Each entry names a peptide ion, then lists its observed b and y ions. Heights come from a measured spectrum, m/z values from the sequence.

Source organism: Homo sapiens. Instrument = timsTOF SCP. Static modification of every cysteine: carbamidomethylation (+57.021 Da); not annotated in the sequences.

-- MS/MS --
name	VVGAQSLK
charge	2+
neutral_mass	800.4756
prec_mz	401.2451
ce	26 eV
260.197;314 (y2+)
347.229;70 (y3+)
475.287;143 (y4+)
546.325;176 (y5+)
603.346;999 (y6+)
702.414;371 (y7+)

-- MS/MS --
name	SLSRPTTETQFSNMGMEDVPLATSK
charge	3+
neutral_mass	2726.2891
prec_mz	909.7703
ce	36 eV
335.193;602 (y3+)
406.230;367 (y4+)
487.251;698 (b9++)
551.280;999 (b10++)
616.366;777 (y6+)
639.807;433 (y12++)
696.828;488 (y13++)
715.435;559 (y7+)
740.345;975 (y14++)
790.872;397 (b14++)
813.879;433 (y15++)
819.383;541 (b15++)
830.462;493 (y8+)
877.908;620 (y16++)
949.425;855 (b17++)
959.504;584 (y9+)
973.495;638 (b9+)
1006.938;710 (b18++)
1056.472;126 (b19++)
1094.001;54 (y20++)
1101.553;325 (b10+)
1147.566;541 (y11+)
1197.059;349 (b22++)
1479.682;457 (y14+)
1626.750;277 (y15+)

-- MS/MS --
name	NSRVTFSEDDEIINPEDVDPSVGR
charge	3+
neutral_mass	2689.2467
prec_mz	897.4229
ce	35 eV
418.241;244 (y4+)
515.294;710 (y5+)
558.299;999 (b5+)
592.781;666 (y11++)
630.321;836 (y6+)
640.773;733 (b11++)
697.315;859 (b12++)
705.368;392 (b6+)
753.857;637 (b13++)
770.386;474 (y14++)
810.879;843 (b14++)
844.416;762 (y8+)
859.405;592 (b15++)
1070.511;451 (y10+)
1184.554;496 (y11+)
1393.623;392 (b12+)

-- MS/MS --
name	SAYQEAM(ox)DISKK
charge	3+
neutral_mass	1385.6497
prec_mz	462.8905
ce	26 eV
295.679;959 (y5++)
362.240;428 (y3+)
369.197;559 (y6++)
404.715;759 (y7++)
469.237;737 (y8++)
475.324;999 (y4+)
533.266;845 (y9++)
590.351;577 (y5+)
614.798;742 (y10++)
650.278;137 (b6+)
650.316;325 (y11++)
737.386;394 (y6+)
797.313;325 (b7+)
808.423;480 (y7+)
937.466;405 (y8+)

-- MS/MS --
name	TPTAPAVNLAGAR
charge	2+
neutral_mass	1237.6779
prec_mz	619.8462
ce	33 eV
300.155;432 (b3+)
371.193;186 (b4+)
374.215;160 (y4+)
468.245;169 (b5+)
487.299;74 (y5+)
539.282;178 (b6+)
601.342;160 (y6+)
638.351;158 (b7+)
700.410;346 (y7+)
752.394;160 (b8+)
771.447;199 (y8+)
868.500;999 (y9+)
939.537;129 (y10+)
1040.585;182 (y11+)

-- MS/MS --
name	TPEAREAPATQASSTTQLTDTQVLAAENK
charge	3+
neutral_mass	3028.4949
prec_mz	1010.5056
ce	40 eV
390.198;956 (y3+)
461.235;423 (y4+)
532.273;543 (y5+)
645.357;945 (y6+)
655.820;619 (b13++)
744.425;901 (y7+)
973.531;271 (y9+)
1320.659;999 (b26++)

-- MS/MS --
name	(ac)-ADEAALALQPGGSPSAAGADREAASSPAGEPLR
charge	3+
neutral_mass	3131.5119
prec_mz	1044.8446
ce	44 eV
500.199;688 (b5+)
613.283;604 (b6+)
684.320;512 (b7+)
797.404;999 (b8+)
1104.536;789 (y24++)

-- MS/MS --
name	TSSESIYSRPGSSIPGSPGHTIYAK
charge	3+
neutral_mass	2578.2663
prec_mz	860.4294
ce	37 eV
405.162;271 (b4+)
443.743;847 (y8++)
564.296;999 (y11++)
595.345;596 (y5+)
726.852;807 (b14++)
768.341;457 (b7+)
784.907;635 (y16++)
847.405;430 (b17++)
886.478;331 (y8+)
988.005;582 (y19++)
1044.547;437 (y20++)
1127.584;701 (y11+)
1239.617;754 (y24++)

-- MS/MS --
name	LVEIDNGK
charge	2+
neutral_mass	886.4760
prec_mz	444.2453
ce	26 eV
318.177;457 (y3+)
342.202;303 (b3+)
433.204;366 (y4+)
546.288;321 (y5+)
675.331;999 (y6+)
774.399;325 (y7+)

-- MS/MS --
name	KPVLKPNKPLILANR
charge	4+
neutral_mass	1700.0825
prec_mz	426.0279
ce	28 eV
289.162;693 (y2+)
360.199;999 (y3+)
398.756;497 (y7++)
438.307;315 (b4+)
462.803;535 (y8++)
473.283;951 (y4+)
501.827;478 (b9++)
558.369;435 (b10++)
566.402;387 (b5+)
586.367;707 (y5+)
632.398;272 (y11++)
699.451;349 (y6+)
777.498;48 (b7+)
796.504;225 (y7+)
905.593;378 (b8+)
924.599;229 (y8+)
1038.642;301 (y9+)
1135.695;306 (y10+)

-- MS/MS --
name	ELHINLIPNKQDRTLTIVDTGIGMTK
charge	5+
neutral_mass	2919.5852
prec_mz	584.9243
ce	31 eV
248.160;501 (y2+)
379.201;414 (y3+)
380.193;999 (b3+)
417.248;740 (b7++)
436.222;911 (y4+)
493.277;446 (b4+)
549.307;418 (y5+)
606.328;446 (y6+)
607.320;267 (b5+)
707.376;155 (y7+)
708.386;346 (b12++)
720.404;494 (b6+)
822.403;410 (y8+)
833.488;231 (b7+)
944.026;533 (b16++)
1107.616;410 (b19++)
1135.603;398 (y11+)

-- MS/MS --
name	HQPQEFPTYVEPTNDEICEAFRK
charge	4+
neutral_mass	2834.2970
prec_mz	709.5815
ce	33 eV
266.125;789 (b2+)
303.214;717 (y2+)
310.643;709 (b5++)
450.282;883 (y3+)
483.227;558 (b8++)
491.236;297 (b4+)
564.759;695 (b9++)
584.277;565 (y9++)
620.279;507 (b5+)
641.298;739 (y10++)
740.348;775 (y12++)
767.347;702 (b6+)
804.870;753 (y13++)
810.393;680 (y6+)
854.404;536 (y14++)
923.477;72 (y7+)
935.936;746 (y15++)
965.448;391 (b8+)
986.459;695 (y16++)
1034.986;999 (y17++)
1052.519;840 (y8+)
1128.511;507 (b9+)
1167.546;528 (y9+)
1668.765;65 (b14+)

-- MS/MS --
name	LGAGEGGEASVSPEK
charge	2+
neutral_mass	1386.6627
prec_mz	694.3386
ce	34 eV
299.171;663 (b4+)
373.208;999 (y3+)
428.214;432 (b5+)
460.240;643 (y4+)
646.341;653 (y6+)
717.378;375 (y7+)
846.420;211 (y8+)
903.442;538 (y9+)
928.437;672 (b11+)
960.463;557 (y10+)
1089.506;624 (y11+)
1146.527;480 (y12+)

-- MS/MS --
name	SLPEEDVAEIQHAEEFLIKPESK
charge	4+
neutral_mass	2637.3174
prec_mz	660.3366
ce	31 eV
234.145;291 (y2+)
294.671;395 (y5++)
363.187;133 (y3+)
407.755;364 (y7++)
460.240;999 (y4+)
481.289;124 (y8++)
545.811;370 (y9++)
556.261;192 (b5+)
588.335;469 (y5+)
610.332;189 (y10++)
645.851;229 (y11++)
671.288;124 (b6+)
701.419;420 (y6+)
714.380;296 (y12++)
778.409;254 (y13++)
814.503;65 (y7+)
834.951;511 (y14++)
899.473;237 (y15++)
934.991;531 (y16++)
961.572;172 (y8+)
984.525;217 (y17++)
1042.039;268 (y18++)
1090.614;172 (y9+)
1106.560;229 (y19++)
1219.657;113 (y10+)
1290.694;254 (y11+)